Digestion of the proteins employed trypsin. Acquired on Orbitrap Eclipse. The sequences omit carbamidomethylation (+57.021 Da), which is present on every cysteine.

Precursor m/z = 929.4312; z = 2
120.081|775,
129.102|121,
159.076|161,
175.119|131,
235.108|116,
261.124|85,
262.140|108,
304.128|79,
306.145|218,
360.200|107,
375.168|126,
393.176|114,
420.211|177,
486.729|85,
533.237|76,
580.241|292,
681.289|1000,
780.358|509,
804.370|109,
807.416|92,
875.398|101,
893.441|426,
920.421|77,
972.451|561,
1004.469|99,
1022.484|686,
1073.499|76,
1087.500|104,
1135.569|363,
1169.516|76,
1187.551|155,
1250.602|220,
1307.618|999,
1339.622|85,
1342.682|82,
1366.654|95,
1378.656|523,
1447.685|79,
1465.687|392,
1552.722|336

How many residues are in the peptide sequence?
Residues: 18.

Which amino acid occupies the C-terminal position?
K (lysine).

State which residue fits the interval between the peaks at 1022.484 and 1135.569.
The residue matching the gap of 113.085 is leucine or isoleucine (L/I), residue mass 113.084.

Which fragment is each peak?
y2+ 262.140
y4+ 420.211
y5+ 580.241
y6+ 681.289
y7+ 780.358
y8+ 893.441
y9+ 1022.484
y10+ 1135.569
y11+ 1250.602
y12+ 1307.618
y13+ 1378.656
y14+ 1465.687
y15+ 1552.722
b2+ 159.076
b3+ 306.145
b4+ 393.176
y1-H2O+ 129.102
y9-H2O+ 1004.469
y14-H2O+ 1447.685
b4-H2O+ 375.168
b6-H2O+ 533.237
prec-H2O++ 920.421
internal FS 235.108
F immonium 120.081

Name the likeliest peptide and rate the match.
SAFSSAGDIELVTCSADK
Confidence: 99%
Next best: nothing close

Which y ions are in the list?
y2, y4, y5, y6, y7, y8, y9, y10, y11, y12, y13, y14 and y15.

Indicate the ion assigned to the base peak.
That peak, m/z 681.289, is y6+: the last 6 residues (TCSADK), charge 1+.

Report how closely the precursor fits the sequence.
Compared with the calculated m/z (929.4304), the error amounts to +0.9 ppm.

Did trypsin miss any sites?
Missed cleavages: none.